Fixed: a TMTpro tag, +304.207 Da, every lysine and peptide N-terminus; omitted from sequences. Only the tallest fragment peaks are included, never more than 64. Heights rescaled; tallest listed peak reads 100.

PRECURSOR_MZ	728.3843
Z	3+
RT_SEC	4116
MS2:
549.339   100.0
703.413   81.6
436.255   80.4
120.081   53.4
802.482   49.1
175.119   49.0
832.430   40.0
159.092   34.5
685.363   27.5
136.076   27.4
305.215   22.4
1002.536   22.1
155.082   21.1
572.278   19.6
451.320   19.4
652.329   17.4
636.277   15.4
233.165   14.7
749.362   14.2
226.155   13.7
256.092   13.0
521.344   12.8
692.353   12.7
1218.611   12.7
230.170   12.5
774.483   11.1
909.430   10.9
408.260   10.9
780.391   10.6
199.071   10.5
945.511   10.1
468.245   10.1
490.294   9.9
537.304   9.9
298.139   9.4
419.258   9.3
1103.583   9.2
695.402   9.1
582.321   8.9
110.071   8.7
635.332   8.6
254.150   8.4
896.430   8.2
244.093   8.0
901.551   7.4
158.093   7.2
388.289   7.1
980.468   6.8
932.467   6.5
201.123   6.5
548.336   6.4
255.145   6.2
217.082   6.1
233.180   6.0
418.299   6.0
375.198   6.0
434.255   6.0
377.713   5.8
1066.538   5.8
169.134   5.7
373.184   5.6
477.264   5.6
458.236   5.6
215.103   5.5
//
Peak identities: 175.119 [y(1)] | 375.198 [y(3)] | 636.277 [y(5)] | 749.362 [y(6)] | 896.430 [y(7)] | 1066.538 [y(9)] | 436.255 [b(1)] | 549.339 [b(2)] | 703.413 [b(4)] | 802.482 [b(5)] | 901.551 [b(6)] | 158.093 [y(1)-NH3] | 458.236 [y(4)-CH4SO] | 572.278 [y(5)-CH4SO] | 685.363 [y(6)-CH4SO] | 832.430 [y(7)-CH4SO] | 945.511 [y(8)-CH4SO] | 1002.536 [y(9)-CH4SO] | 1103.583 [y(10)-CH4SO] | 1218.611 [y(11)-CH4SO] | 408.260 [a(1)] | 521.344 [a(2)] | 774.483 [a(5)] | 155.082 [PG internal] | 199.071 [DT-H2O internal] | 215.103 [VD internal] | 217.082 [DT internal] | 254.150 [PGV internal] | 468.245 [PGVVD internal] | 120.081 [immonium F] | 305.215 [whole tag]
ID: MIPGVVDTGLFINM(+15.99)AER [99%]
Chemical formula: C90[13C]7H160N22[15N]2O28S2
Theoretical neutral mass: 2182.1451 Da
Precursor error: -6.4 ppm
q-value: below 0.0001
Source protein: Ribose-5-phosphate isomerase (RPIA, P49247)
Protein positions: 277-293
Taxon: Homo sapiens

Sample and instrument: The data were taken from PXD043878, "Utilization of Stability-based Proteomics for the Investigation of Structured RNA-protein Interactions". The material is from Homo sapiens. Sample details: strain: LNCaP; material: nuclear lysate. The sample was digested using trypsin. The fragmentation method was HCD, and the measurements were made on Orbitrap Exploris 480.